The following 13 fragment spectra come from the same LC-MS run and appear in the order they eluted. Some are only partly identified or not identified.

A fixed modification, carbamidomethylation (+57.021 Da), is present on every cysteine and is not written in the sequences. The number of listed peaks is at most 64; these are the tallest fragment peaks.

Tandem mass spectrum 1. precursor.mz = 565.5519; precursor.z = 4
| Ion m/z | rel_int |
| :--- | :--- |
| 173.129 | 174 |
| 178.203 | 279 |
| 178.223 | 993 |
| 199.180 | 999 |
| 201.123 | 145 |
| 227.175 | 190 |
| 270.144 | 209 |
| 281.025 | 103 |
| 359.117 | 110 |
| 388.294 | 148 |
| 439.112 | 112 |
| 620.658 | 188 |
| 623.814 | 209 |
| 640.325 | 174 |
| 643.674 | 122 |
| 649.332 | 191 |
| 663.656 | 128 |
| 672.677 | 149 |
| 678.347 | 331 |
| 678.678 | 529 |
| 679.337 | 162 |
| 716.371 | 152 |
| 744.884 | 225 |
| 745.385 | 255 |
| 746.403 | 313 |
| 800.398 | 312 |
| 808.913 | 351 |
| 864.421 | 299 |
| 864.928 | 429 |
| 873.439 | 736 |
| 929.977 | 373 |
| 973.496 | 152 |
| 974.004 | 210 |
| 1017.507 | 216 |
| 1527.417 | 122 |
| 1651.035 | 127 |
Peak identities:
- IS-CO internal, 173.129
- a2, 199.180
- IS internal, 201.123
- b2, 227.175
- GGED internal, 359.117
- y3, 388.294
- y11++, 623.814
- y16+++, 649.332
- y17+++, 678.347
- y17+++ iso1, 678.678
- y12++, 744.884
- y12++ iso1, 745.385
- y7, 746.403
- y13-NH3++, 800.398
- y13++, 808.913
- y14-H2O++, 864.421
- y14-NH3++, 864.928
- y14++, 873.439
- y15++, 929.977
- y16++, 973.496
- y16++ iso1, 974.004
Sequences that fit:
1. IISSIEQK[GG]EENKGGEDKLK: probable, 95%
Elemental formula: C95H163N27O36
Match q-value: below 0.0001
Protein match: 14-3-3 protein epsilon (YWHAE, P62258)
Taxon: Homo sapiens

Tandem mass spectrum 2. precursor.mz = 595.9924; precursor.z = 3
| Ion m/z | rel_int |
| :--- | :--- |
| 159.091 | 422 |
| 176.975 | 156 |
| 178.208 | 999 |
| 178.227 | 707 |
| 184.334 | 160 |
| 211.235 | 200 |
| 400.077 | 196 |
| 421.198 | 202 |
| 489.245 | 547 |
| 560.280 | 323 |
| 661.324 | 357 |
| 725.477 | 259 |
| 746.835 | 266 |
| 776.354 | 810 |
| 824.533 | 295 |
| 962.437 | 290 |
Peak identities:
- W immonium, 159.091
- y4, 489.245
- y5, 560.280
- y6, 661.324
- b5, 725.477
- y7, 776.354
- b6, 824.533
- y8, 962.437
Sequences that fit:
1. K[GG]IKLQVWDTAGQER: likely, 65%
2. KIK[GG]LQVWDTAGQER: unlikely, 20%
These differ only in where the modification sits.
Protein match: Ras-related protein Rab-13 (RAB13, P51153)
Taxon: Homo sapiens

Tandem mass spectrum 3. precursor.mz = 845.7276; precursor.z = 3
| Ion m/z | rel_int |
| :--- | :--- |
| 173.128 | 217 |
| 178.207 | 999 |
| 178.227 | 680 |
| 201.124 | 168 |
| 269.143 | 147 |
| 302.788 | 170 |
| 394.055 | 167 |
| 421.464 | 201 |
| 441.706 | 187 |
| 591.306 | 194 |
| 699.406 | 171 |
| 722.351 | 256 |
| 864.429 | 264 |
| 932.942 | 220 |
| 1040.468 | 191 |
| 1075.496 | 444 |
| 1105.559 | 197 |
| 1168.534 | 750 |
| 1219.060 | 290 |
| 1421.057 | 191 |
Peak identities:
- a2, 173.128
- b2, 201.124
- y4, 591.306
- y5, 722.351
- y7, 864.429
Sequences that fit:
1. VTGEADVEFATHEDAVAAMSK[GG]DK: possible, 60%

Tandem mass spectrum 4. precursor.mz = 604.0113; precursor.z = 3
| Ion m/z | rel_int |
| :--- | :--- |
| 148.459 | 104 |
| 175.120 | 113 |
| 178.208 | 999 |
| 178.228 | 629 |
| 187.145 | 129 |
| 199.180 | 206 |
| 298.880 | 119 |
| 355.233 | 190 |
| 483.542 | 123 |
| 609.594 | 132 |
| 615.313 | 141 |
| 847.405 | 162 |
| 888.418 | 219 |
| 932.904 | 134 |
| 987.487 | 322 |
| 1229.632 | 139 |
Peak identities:
- y1, 175.120
- a2, 199.180
- b3, 355.233
- y9++, 615.313
- y7, 888.418
- y8, 987.487
- y9, 1229.632
Sequences that fit:
1. LLQLLK[GG]VQNEDVQR: probable, 90%
Elemental formula: C78H136N24O25
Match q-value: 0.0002
Protein match: Plakophilin-2 (PKP2, Q99959)
Taxon: Homo sapiens

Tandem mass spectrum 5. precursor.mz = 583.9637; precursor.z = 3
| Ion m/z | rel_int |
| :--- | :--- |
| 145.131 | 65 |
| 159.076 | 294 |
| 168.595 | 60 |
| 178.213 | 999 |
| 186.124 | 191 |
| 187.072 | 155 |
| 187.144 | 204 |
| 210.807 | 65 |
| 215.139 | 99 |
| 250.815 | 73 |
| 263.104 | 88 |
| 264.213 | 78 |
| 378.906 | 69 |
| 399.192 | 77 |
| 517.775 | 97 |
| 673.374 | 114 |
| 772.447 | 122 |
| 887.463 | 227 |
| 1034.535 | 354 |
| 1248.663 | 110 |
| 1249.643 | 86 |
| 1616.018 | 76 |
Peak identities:
- a2, 159.076
- b2, 187.072
- y7++, 517.775
- y4, 673.374
- y5, 772.447
- y6, 887.463
- y7, 1034.535
- y9, 1248.663
Sequences that fit:
1. DADSITLFDVQQK[GG]R: probable, 90%
Elemental formula: C74H120N22O27
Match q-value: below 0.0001
Protein match: Coatomer subunit alpha (COPA, P53621)
Taxon: Homo sapiens

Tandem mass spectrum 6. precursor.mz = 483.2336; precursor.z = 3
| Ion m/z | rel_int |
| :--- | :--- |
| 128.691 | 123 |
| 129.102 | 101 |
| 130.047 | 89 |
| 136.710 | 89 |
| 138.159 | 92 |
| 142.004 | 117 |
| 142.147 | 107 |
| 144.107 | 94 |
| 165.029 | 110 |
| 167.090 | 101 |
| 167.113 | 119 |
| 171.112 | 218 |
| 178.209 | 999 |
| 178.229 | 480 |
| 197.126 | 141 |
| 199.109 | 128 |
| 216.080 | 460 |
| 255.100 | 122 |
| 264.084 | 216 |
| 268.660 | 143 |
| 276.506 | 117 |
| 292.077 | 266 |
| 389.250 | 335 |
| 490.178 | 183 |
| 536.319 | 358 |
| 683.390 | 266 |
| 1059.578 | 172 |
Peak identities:
- y1-H2O, 129.102
- a2, 264.084
- y3++, 268.660
- b2, 292.077
- y2, 389.250
- b4, 490.178
- y3, 536.319
- y4, 683.390
- y7, 1059.578
Sequences that fit:
1. CMPTFQFFK[GG]K: probable, 95%
Elemental formula: C67H98N16O16S2
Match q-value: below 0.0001
Protein match: Thioredoxin (TXN, P10599)
Taxon: Homo sapiens

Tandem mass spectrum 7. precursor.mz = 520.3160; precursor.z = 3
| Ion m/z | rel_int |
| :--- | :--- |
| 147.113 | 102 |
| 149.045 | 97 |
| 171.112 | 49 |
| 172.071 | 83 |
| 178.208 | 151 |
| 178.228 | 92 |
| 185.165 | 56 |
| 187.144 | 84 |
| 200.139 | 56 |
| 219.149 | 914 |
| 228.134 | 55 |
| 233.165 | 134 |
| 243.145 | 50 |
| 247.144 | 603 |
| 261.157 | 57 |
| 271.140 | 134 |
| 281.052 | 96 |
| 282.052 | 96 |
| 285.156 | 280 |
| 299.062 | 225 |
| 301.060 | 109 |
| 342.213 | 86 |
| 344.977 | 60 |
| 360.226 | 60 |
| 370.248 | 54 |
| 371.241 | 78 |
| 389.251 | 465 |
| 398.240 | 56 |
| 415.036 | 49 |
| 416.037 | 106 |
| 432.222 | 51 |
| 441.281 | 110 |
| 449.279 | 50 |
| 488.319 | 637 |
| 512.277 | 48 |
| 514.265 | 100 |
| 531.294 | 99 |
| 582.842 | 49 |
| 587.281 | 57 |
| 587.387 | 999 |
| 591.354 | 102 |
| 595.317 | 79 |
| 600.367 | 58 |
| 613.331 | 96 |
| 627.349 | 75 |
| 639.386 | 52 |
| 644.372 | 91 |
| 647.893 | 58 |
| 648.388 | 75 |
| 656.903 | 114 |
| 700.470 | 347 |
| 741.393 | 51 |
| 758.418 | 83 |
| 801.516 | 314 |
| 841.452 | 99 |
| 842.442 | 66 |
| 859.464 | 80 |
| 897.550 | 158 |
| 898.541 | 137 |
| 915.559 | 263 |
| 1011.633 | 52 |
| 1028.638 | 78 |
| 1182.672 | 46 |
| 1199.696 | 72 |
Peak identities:
- y1, 147.113
- IG internal, 171.112
- GN internal, 172.071
- NL-CO internal, 200.139
- a2, 219.149
- NL internal, 228.134
- FI-CO internal, 233.165
- b2, 247.144
- FI internal, 261.157
- IGN internal, 285.156
- b3-H2O, 342.213
- b3, 360.226
- y2-H2O, 371.241
- y2, 389.251
- IGNL internal, 398.240
- FIGN internal, 432.222
- VVK[GG] internal, 441.281
- y7-H2O++, 449.279
- y3, 488.319
- b5-NH3, 514.265
- b5, 531.294
- y4, 587.387
- y10-H2O++, 591.354
- b6-NH3, 627.349
- b6, 644.372
- y11-H2O++, 647.893
- y11-NH3++, 648.388
- y11++, 656.903
- y5, 700.470
- b7-NH3, 741.393
- b7, 758.418
- y6, 801.516
- b8-H2O, 841.452
- b8-NH3, 842.442
- b8, 859.464
- y7-H2O, 897.550
- y7-NH3, 898.541
- y7, 915.559
- y8, 1028.638
- y10-NH3, 1182.672
- y10, 1199.696
Sequences that fit:
1. VFIGNLNTLVVK[GG]K: confident, 99%
Elemental formula: C72H123N19O19
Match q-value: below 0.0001

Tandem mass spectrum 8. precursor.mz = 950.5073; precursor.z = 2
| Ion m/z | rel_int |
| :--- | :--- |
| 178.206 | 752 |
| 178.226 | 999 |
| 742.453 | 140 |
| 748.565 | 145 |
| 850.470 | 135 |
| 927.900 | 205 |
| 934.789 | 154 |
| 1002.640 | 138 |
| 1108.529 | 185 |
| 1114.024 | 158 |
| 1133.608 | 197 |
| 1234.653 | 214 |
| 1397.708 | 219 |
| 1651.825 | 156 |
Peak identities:
- y8, 742.453
- y12, 1133.608
- y13, 1234.653
- y14, 1397.708
Sequences that fit:
1. FIK[GG]YTGYGNAAGLLAAR: probable, 90%
Elemental formula: C87H134N24O24
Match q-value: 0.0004
Protein match: Chaperone Ric-8A (RIC8A, Q9NPQ8)
Taxon: Homo sapiens

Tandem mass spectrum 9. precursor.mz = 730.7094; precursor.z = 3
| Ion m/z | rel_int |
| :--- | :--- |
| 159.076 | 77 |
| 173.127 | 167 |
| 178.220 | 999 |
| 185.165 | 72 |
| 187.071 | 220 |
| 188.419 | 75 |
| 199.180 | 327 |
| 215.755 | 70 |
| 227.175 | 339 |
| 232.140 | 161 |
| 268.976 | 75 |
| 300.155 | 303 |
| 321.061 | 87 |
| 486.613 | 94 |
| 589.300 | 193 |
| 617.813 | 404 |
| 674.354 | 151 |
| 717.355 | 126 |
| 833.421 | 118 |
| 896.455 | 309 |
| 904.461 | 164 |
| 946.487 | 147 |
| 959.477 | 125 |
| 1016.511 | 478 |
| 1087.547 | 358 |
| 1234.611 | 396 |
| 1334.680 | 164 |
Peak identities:
- a2, 159.076
- b2, 187.071
- b3, 300.155
- y7, 833.421
- y16++, 896.455
- y8, 904.461
- y11, 1334.680
Sequences that fit:
1. DALVSGALESTK[GG]ASELDLEK: probable, 90%
Elemental formula: C92H156N24O37
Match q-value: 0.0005
Protein match: Breakpoint cluster region protein (BCR, P11274)
Taxon: Homo sapiens

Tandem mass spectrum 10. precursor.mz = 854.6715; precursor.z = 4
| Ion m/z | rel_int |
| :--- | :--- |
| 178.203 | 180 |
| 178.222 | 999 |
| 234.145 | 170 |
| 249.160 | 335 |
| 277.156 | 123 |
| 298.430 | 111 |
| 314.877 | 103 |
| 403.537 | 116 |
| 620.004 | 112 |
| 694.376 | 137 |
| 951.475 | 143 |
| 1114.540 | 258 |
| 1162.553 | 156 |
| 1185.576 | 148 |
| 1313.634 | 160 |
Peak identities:
- y2, 234.145
- a2, 249.160
- b2, 277.156
- y6, 694.376
- y8, 951.475
- y9, 1114.540
- y10, 1185.576
- y11, 1313.634
Sequences that fit:
1. YLAEVAAGDDK[GG]KGIVDQSQQAYQEAFEISK: unlikely, 30%
2. YLAEVAAGDDKK[GG]GIVDQSQQAYQEAFEISK: unlikely, 30%
These differ only in where the modification sits.

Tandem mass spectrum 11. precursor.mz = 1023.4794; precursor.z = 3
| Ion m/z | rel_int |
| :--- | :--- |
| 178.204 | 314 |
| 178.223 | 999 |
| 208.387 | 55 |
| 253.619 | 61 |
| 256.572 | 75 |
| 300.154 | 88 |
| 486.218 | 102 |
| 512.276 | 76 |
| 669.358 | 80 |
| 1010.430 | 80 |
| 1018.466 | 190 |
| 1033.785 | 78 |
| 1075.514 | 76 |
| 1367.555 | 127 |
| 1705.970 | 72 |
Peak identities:
- b3, 300.154
- b5, 486.218
- y4, 512.276
- PTEK[GG]V internal, 669.358
- y16++, 1018.466
- y11, 1367.555
Sequences that fit:
1. ALDADIYSAIPTEK[GG]VDGTCCYVTTYK: possible, 60%

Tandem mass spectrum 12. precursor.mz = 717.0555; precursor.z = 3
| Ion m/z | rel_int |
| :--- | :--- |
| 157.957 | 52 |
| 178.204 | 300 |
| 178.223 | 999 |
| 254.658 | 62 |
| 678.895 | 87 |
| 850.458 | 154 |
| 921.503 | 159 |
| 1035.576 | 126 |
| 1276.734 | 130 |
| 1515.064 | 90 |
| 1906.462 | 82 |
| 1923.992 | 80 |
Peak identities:
- y7, 850.458
- y8, 921.503
- y10, 1276.734
Sequences that fit:
1. STTLDAGNIK[GG]LAFNSLLEK: possible, 60%

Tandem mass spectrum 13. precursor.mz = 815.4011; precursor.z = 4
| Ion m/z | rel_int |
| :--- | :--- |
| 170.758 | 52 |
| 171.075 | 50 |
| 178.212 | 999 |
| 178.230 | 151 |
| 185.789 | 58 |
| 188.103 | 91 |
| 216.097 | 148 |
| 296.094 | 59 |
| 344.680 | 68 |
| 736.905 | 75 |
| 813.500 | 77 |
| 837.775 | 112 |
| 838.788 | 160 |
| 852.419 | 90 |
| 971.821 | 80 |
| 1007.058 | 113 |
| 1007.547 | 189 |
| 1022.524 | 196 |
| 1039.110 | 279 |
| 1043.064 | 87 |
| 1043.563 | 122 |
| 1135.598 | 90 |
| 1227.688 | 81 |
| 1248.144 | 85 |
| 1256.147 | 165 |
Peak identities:
- a2, 188.103
- b2, 216.097
- y13++, 736.905
- y22+++, 837.775
- y7, 852.419
- y17++, 1007.058
- y9, 1022.524
- y10, 1135.598
- y22++, 1256.147
Sequences that fit:
1. NTDQASMPDNTAAQK[GG]VSHLLGINVTDFTR: probable, 90%
Elemental formula: C136H220N42O49S
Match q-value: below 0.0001
Protein match: Myosin-9 (MYH9, P35579)
Taxon: Homo sapiens

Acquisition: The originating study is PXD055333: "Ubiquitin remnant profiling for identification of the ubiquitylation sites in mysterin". The sample was sourced from Homo sapiens. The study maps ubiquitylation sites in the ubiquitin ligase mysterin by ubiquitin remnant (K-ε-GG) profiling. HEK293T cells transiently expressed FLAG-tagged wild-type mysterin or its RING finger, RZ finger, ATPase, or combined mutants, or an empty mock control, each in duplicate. HEK293T lysates trypsin-digested; K-ε-GG ubiquitin remnant peptides enriched (PTMScan kit); EASY-nLC 1200 C18 120-min gradient; Orbitrap Fusion Lumos DDA, HCD 30%. The sample: strain: HEK293T; material: cells; genotype: mysterin ATPase mutant (K2426A/K2775A) overexpression; extract: K-ε-GG ubiquitin remnant peptide enrichment. The protease here was trypsin. MS instrument: Orbitrap Fusion Lumos | fragmentation: HCD.